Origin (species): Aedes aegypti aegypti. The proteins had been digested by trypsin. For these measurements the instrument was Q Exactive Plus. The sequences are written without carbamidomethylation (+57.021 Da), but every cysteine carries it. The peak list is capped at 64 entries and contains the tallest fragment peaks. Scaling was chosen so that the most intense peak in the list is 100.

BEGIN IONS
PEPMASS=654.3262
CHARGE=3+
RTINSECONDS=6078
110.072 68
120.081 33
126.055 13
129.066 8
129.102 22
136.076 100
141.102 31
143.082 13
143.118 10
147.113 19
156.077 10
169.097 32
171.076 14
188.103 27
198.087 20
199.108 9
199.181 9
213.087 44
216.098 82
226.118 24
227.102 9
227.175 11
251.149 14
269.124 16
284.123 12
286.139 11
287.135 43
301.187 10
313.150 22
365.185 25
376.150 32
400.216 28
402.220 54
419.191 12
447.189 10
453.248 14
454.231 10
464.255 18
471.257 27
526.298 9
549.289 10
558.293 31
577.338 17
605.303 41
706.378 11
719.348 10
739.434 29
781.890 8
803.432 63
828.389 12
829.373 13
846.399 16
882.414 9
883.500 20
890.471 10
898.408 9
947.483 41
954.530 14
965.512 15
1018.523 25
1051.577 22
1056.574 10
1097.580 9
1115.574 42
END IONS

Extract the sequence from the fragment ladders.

The precursor ion (m/z 654.3262, charge 3+) has a neutral mass of 1959.957 Da.

y series, C-terminal residue first, counted from water plus a proton (19.018):
y1 147.113: +128.095 = K
y3 365.185: +218.072 = a gap (could be A + M(+15.99), or M + S, in either order)
y4 464.255: +99.070 = V
y5 577.338: +113.083 = L/I
y6 706.378: +129.040 = E
y7 803.432: +97.054 = P
y8 890.471: +87.039 = S
y9 947.483: +57.012 = G
y10 1018.523: +71.040 = A
y11 1115.574: +97.051 = P
From the end of the y ladder to the whole peptide (MH+): 845.39 = residues left unassigned

b ions read from the N-terminal end; the starting point is a proton (1.007):
b2 216.098: +215.091 = a gap (could be N + T, or Q + S, in either order)
b3 287.135: +71.037 = A
b4 400.216: +113.081 = L/I
b5 471.257: +71.041 = A
b? 846.399: +375.142 = residues left unassigned

From these steps alone: (215.091 Da)ALA(375.142 Da)PAGSPELV(218.072 Da)K. Each L may be isoleucine.

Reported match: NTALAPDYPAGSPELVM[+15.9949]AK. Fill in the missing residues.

The gap of 215.091 is NT, calculated 215.091.
The gap of 375.142 is PDY, calculated 375.143.
The gap of 218.072 is M[+15.9949]A, calculated 218.073.
The whole peptide comes to 1959.961 Da, against 1959.957 measured.

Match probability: 0.99
Fragment assignments:
- AG internal, 129.066
- y1-18, 129.102
- Imm-Y, 136.076
- AP-28 internal, 141.102
- y1, 147.113
- AP internal, 169.097
- a2, 188.103
- b2-18, 198.087
- PE-28 internal, 199.108
- PD internal, 213.087
- b2, 216.098
- PAG internal, 226.118
- PE internal, 227.102
- b3-18, 269.124
- APD internal, 284.123
- b3, 287.135
- y3-64, 301.187
- PAGS internal, 313.150
- y3, 365.185
- PDY internal, 376.150
- b4, 400.216
- y7^2, 402.220
- APDY internal, 447.189
- b5-18, 453.248
- b5-17, 454.231
- y4, 464.255
- b5, 471.257
- y11-18^2, 549.289
- y11^2, 558.293
- y5, 577.338
- y6, 706.378
- y7-64, 739.434
- y7, 803.432
- b8-18, 828.389
- b8-17, 829.373
- b8, 846.399
- y8, 890.471
- y9, 947.483
- y10-64, 954.530
- y10, 1018.523
- y11-64, 1051.577
- y11, 1115.574